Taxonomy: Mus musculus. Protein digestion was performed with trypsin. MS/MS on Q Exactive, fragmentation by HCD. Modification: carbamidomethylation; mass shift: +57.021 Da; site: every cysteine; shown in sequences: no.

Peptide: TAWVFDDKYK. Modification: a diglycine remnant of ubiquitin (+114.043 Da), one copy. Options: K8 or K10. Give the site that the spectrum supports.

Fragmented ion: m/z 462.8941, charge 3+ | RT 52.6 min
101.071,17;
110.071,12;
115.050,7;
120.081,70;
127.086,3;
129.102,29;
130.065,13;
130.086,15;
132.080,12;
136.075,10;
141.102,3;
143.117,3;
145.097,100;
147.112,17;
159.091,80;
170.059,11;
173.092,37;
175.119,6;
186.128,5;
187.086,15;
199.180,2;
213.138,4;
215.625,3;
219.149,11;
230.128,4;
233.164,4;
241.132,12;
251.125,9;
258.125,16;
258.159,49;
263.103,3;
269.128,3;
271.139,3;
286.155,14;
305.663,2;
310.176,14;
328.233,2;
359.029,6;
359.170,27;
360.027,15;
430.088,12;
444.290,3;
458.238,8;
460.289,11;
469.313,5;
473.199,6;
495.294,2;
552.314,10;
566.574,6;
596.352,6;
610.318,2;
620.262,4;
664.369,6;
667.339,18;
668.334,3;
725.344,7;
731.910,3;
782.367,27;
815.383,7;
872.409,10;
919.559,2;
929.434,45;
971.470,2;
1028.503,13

Fits K8, not K10: y1 at 147.112 and y2 at 310.176. The site turns out to be K8: TAWVFDDK(gg)YK.

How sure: 99%
Fragment ions: 145.097 (a2) | 159.091 (W immonium) | 120.081 (F immonium) | 258.159 (internal WV-CO) | 929.434 (y6) | 173.092 (b2) | 129.102 (y1-H2O) | 359.170 (b3) | 782.367 (y5) | 667.339 (y4) | 147.112 (y1) | 258.125 (internal AW) | 130.086 (y1-NH3) | 310.176 (y2) | 286.155 (internal WV) | 1028.503 (y7) | 136.075 (Y immonium) | 552.314 (y3) | 458.238 (b4) | 473.199 (internal DDK(gg)) | 230.128 (internal AW-CO) | 620.262 (internal FDDK(gg)) | 263.103 (internal FD)